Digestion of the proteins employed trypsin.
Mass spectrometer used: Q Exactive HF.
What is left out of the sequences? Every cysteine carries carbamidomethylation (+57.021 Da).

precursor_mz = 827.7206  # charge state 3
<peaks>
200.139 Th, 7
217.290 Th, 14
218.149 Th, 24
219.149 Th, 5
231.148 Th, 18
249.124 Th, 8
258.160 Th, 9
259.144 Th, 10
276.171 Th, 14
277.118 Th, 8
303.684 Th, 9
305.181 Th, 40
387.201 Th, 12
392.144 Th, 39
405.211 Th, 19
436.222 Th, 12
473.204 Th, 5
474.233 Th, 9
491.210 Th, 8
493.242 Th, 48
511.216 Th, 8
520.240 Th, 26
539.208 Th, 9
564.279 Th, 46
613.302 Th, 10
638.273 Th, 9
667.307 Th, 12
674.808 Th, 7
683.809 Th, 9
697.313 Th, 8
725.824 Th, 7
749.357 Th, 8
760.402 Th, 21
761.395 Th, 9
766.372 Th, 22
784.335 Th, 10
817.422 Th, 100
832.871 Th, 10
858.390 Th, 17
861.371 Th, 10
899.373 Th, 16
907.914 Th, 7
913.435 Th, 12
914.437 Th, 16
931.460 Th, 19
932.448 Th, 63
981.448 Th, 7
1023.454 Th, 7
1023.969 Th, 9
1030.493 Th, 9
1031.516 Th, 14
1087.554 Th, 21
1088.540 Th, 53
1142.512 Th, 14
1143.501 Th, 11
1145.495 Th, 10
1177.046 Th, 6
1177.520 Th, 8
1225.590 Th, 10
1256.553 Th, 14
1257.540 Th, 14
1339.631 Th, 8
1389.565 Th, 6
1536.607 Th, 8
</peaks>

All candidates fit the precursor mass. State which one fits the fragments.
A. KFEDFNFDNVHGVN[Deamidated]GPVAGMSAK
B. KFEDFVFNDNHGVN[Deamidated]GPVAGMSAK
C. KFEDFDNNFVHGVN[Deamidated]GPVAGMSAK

Option B.

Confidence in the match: 98%
Peak identities:
y2: 218.149
y3: 305.181
y4: 436.222
y5: 493.242
y6: 564.279
y8: 760.402
y9: 817.422
y10: 932.448
y11: 1031.516
y12: 1088.540
y13: 1225.590
y13(2+): 613.302
y14: 1339.631
y17(2+): 858.390
y18(2+): 907.914
y19(2+): 981.448
b2: 276.171
b3: 405.211
b4: 520.240
b5: 667.307
b6: 766.372
b7: 913.435
b9: 1142.512
b10: 1256.553
b11(2+): 697.313
b12(2+): 725.824
b14(2+): 832.871
b15(2+): 861.371
y2-18: 200.139
y10-18: 914.437
b2-18: 258.160
b2-17: 259.144
b3-18: 387.201
b6-17: 749.357
int. FE-28: 249.124
int. FE: 277.118
int. FED: 392.144
int. EDFV: 491.210